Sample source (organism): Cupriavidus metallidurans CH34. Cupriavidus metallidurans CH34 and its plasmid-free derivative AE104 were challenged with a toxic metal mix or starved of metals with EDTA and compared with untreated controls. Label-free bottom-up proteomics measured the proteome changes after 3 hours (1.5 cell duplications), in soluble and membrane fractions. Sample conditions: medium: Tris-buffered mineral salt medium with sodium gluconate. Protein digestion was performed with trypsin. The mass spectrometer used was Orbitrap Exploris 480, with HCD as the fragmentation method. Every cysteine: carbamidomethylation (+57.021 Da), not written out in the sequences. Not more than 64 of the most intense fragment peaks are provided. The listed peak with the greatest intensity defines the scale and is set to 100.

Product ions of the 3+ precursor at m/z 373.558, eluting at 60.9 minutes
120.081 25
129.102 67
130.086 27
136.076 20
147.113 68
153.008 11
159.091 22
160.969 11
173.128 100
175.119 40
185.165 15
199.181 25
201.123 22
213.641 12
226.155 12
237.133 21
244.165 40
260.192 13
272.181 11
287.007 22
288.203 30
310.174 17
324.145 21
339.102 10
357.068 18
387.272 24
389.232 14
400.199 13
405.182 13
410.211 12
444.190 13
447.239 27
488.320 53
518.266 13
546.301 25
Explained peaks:
488.320: y4
175.119: y1
288.203: y2
387.272: y3
518.266: b4
405.182: b3
Top candidate: M[Oxidation]KELLTVLR
ID confidence: very high
Modified residues: oxidation on M1 | Elemental formula: C49H91N13O14S | Bond coverage: 6 of 8 | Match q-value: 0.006 | Protein match: 2-dehydro-3-deoxyphosphooctonate aldolase (kdsA, Q1LPI7) | Order not shown by the fragments: M1-E3